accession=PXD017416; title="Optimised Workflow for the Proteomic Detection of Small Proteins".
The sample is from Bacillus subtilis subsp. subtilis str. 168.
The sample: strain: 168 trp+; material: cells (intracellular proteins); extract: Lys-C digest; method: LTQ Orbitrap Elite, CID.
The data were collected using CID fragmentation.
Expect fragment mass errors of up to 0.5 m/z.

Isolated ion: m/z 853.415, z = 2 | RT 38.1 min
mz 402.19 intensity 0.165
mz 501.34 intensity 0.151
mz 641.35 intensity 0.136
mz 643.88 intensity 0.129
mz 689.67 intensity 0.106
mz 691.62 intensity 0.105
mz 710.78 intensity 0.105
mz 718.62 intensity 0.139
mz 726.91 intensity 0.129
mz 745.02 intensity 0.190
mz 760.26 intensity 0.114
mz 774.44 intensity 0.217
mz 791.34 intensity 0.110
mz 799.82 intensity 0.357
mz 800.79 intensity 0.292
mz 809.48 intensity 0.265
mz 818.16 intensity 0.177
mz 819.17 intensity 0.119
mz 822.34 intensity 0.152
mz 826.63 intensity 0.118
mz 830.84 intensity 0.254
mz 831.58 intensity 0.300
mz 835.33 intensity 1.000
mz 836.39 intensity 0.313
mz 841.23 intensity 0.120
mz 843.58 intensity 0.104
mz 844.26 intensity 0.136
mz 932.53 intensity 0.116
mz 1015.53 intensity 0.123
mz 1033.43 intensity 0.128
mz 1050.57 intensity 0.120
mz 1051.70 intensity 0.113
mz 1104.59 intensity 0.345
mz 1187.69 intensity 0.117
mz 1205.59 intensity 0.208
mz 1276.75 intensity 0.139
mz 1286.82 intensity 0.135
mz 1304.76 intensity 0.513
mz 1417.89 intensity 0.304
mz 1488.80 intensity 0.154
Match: TNDVAGDGTTTATVLAQA
Confidence: 99%
Modifications: none | Formula: C69H116N20O30 | Theoretical neutral mass: 1704.8166 Da | Matched intensity: 39% | Bonds covered: 7 of 17 | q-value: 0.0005 | Source protein: Chaperonin GroEL (groEL, P28598) | Organism: Bacillus subtilis | Observed mass: 1704.815 Da | Cleavage: one end was not made by the enzyme
Labelled peaks:
mz 402.19 intensity 0.165 <y4 or a4>
mz 501.34 intensity 0.151 <b5 or y5>
mz 641.35 intensity 0.136 <?>
mz 643.88 intensity 0.129 <?>
mz 689.67 intensity 0.106 <?>
mz 691.62 intensity 0.105 <?>
mz 710.78 intensity 0.105 <?>
mz 718.62 intensity 0.139 <?>
mz 726.91 intensity 0.129 <?>
mz 745.02 intensity 0.190 <?>
mz 760.26 intensity 0.114 <?>
mz 774.44 intensity 0.217 <y8>
mz 791.34 intensity 0.110 <?>
mz 799.82 intensity 0.357 <?>
mz 800.79 intensity 0.292 <?>
mz 809.48 intensity 0.265 <?>
mz 818.16 intensity 0.177 <?>
mz 819.17 intensity 0.119 <?>
mz 822.34 intensity 0.152 <?>
mz 826.63 intensity 0.118 <?>
mz 830.84 intensity 0.254 <?>
mz 831.58 intensity 0.300 <b9>
mz 835.33 intensity 1.000 <?>
mz 836.39 intensity 0.313 <?>
mz 841.23 intensity 0.120 <?>
mz 843.58 intensity 0.104 <?>
mz 844.26 intensity 0.136 <?>
mz 932.53 intensity 0.116 <b10>
mz 1015.53 intensity 0.123 <b11-H2O>
mz 1033.43 intensity 0.128 <b11 or y11>
mz 1050.57 intensity 0.120 <?>
mz 1051.70 intensity 0.113 <?>
mz 1104.59 intensity 0.345 <b12>
mz 1187.69 intensity 0.117 <b13-H2O or y13-H2O>
mz 1205.59 intensity 0.208 <y13 or b13>
mz 1276.75 intensity 0.139 <y14>
mz 1286.82 intensity 0.135 <b14-H2O>
mz 1304.76 intensity 0.513 <b14>
mz 1417.89 intensity 0.304 <b15>
mz 1488.80 intensity 0.154 <b16>